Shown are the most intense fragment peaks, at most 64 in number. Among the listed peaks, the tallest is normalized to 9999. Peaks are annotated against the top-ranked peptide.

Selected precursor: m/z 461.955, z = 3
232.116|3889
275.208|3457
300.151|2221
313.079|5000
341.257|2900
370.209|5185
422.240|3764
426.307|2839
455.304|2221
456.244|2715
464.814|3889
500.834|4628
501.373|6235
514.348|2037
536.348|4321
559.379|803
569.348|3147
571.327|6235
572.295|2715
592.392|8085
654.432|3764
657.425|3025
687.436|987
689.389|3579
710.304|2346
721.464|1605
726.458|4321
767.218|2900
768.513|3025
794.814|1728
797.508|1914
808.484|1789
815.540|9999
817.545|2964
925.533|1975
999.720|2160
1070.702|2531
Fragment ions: 275.208 y2; 456.244 b5; 464.814 y8(2+); 501.373 y4; 592.392 y11(2+); 687.436 y6; 815.540 y7; 1070.702 y10
Peptide call: AEIAALKADILKK - 0.99
Explained intensity: 30%; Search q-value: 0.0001; Protein: DUF4407 domain-containing protein (SAMN05444388_101575, A0A1M5GUU5); Species: Flavobacterium johnsoniae; Order not fixed by the main ion series: A1-E2, A8-D9

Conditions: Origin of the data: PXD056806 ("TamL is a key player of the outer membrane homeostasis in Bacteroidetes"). The sample was obtained from Flavobacterium johnsoniae. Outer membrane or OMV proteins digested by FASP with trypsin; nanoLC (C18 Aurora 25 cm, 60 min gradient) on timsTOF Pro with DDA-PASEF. Sample details: medium: CYE medium. The digesting enzyme was trypsin. MS used: timsTOF Pro.